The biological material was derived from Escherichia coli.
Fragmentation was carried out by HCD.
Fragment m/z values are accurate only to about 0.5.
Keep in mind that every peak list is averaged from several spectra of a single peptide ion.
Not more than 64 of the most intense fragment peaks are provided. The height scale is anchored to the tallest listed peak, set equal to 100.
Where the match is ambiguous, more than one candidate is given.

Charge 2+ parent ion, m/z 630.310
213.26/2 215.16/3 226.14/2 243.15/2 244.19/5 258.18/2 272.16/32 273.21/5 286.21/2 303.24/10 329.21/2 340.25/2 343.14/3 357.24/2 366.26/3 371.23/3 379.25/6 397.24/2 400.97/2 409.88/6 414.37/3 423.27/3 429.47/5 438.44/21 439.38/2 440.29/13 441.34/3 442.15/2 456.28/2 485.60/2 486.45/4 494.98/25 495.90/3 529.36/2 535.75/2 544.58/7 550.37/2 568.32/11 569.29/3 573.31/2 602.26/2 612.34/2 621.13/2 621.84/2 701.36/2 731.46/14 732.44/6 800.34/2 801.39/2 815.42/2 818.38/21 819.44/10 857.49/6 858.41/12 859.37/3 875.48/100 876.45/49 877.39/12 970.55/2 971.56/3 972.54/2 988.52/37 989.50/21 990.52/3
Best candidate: GDVLGSYQHGAR [99%]
Molecular formula: C53H82N18O18 | Protein: Elongation factor Ts (tsf, P0A6P1)
Peak annotations:
875.48 y8
876.45 y8 isotope
988.52 y9
272.16 b3
494.98 y9^2
989.50 y9 isotope
818.38 y7
438.44 y8^2
731.46 y6
440.29 y4
858.41 y8-NH3
568.32 y5
303.24 y3
819.44 y7 isotope
732.44 y6 isotope
857.49 y8-H2O
409.88 y7^2
244.19 a3
441.34 y4 isotope
366.26 y6^2
971.56 y9-NH3
569.29 y5 isotope
414.37 a5
859.37 y8-NH3 isotope
423.27 y4-NH3
286.21 y3-NH3
970.55 y9-H2O
550.37 y5-H2O
529.36 b6
972.54 y9-NH3 isotope